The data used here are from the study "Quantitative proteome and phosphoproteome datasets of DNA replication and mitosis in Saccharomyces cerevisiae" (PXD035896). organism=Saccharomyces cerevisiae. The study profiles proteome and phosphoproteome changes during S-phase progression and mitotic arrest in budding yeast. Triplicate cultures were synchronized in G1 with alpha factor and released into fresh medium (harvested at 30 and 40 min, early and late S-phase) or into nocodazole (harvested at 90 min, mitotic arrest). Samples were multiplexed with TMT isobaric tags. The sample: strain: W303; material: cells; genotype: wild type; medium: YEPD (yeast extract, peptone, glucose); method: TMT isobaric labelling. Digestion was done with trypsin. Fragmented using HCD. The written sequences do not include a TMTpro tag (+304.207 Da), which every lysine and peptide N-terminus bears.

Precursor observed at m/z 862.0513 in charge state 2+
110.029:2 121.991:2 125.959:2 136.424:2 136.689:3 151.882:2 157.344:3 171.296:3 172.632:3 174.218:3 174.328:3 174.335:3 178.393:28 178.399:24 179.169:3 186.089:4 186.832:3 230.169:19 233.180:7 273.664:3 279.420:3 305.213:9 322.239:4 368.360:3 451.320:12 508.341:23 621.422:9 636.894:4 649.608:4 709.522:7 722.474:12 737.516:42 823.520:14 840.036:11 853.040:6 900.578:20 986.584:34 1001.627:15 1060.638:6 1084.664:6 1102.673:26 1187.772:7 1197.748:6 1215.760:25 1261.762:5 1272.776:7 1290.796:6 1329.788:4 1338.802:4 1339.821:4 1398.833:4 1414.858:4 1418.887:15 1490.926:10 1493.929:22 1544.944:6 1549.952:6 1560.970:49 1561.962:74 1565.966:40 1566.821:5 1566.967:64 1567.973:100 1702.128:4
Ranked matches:
1) KYTTLGK 0.99
Modifications: only the fixed ones; Chemical formula: C61[13C]21H138N12[15N]6O20; Precursor mass error: +1.1 ppm; Backbone bonds with an ion: 6 of 6; Stretches of unproven order: none
Assignments:
110.029 2 unassigned
121.991 2 unassigned
125.959 2 unassigned
136.424 2 unassigned
136.689 3 unassigned
151.882 2 unassigned
157.344 3 unassigned
171.296 3 unassigned
172.632 3 unassigned
174.218 3 unassigned
174.328 3 unassigned
174.335 3 unassigned
178.393 28 unassigned
178.399 24 unassigned
179.169 3 unassigned
186.089 4 unassigned
186.832 3 unassigned
230.169 19 unassigned
233.180 7 unassigned
273.664 3 unassigned
279.420 3 unassigned
305.213 9 whole tag
322.239 4 unassigned
368.360 3 unassigned
451.320 12 y1
508.341 23 y2
621.422 9 y3
636.894 4 b6²⁺
649.608 4 unassigned
709.522 7 a1
722.474 12 y4
737.516 42 b1
823.520 14 y5
840.036 11 unassigned
853.040 6 parent-H2O²⁺
900.578 20 b2
986.584 34 y6
1001.627 15 b3
1060.638 6 unassigned
1084.664 6 b4-H2O
1102.673 26 b4
1187.772 7 unassigned
1197.748 6 b5-H2O
1215.760 25 b5
1261.762 5 unassigned
1272.776 7 b6
1290.796 6 unassigned
1329.788 4 unassigned
1338.802 4 unassigned
1339.821 4 unassigned
1398.833 4 unassigned
1414.858 4 unassigned
1418.887 15 unassigned
1490.926 10 unassigned
1493.929 22 unassigned
1544.944 6 unassigned
1549.952 6 unassigned
1560.970 49 unassigned
1561.962 74 unassigned
1565.966 40 unassigned
1566.821 5 unassigned
1566.967 64 unassigned
1567.973 100 unassigned
1702.128 4 unassigned